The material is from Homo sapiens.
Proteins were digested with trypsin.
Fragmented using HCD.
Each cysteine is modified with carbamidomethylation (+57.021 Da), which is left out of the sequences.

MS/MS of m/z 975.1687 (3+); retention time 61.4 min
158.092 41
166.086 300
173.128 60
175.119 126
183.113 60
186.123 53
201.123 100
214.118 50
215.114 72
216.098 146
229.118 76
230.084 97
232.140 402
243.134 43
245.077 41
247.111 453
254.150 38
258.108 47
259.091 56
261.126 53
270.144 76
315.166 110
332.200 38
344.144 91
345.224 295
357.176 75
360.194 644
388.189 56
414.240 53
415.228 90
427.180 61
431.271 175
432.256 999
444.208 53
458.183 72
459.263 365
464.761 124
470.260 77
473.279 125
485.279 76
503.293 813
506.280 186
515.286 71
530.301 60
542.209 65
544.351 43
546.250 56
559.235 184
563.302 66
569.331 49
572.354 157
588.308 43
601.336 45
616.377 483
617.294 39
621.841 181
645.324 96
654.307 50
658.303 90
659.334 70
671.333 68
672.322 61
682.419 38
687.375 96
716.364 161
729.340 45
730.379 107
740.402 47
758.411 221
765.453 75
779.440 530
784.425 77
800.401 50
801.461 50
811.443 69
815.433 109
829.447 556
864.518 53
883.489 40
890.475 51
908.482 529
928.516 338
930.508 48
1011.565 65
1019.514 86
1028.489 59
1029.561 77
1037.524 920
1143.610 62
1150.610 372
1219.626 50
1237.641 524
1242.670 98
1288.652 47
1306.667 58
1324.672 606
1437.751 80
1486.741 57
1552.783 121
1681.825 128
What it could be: {"VM(+15.99)LVIDAAVTNVEDLSSLEEYLASLGR": "high, 99%"}
Mods: oxidation on M2
Source protein: Neuroglobin (NGB, Q9NPG2)
Neutral mass: 2922.484 Da
Order not fixed by the main ion series: V1-M2, I5-D6
Explained peaks: y1-NH3 (158.092); int VT-CO (173.128); y1 (175.119); b2-CH4SO (183.113); int NV-CO (186.123); int VT (201.123); int NV (214.118); y2-NH3 (215.114); int TN (216.098); int ID (229.118); y2 (232.140); int LE (243.134); int ED (245.077); b2 (247.111); int DAA (258.108); int EE (259.091); int M(+15.99)L (261.126); int VTN (315.166); a3 (332.200); int VED (344.144); y3 (345.224); int DAAV (357.176); b3 (360.194); y4-NH3 (415.228); a4 (431.271); y4 (432.256); int TNVE (444.208); b4 (459.263); int M(+15.99)LVI (473.279); y5-H2O (485.279); y5 (503.293); y6 (616.377); b6 (687.375); b7-H2O (740.402); b7 (758.411); b8-CH4SO (765.453); y7 (779.440); b8-H2O (811.443); b8 (829.447); b9-CH4SO (864.518); y8-H2O (890.475); y8 (908.482); b9 (928.516); y9-H2O (1019.514); b10 (1029.561); y9 (1037.524); b11 (1143.610); y10 (1150.610); y11-H2O (1219.626); y11 (1237.641); b12 (1242.670); y12-H2O (1306.667); y12 (1324.672); y13 (1437.751); b14 (1486.741); y14 (1552.783); y15 (1681.825)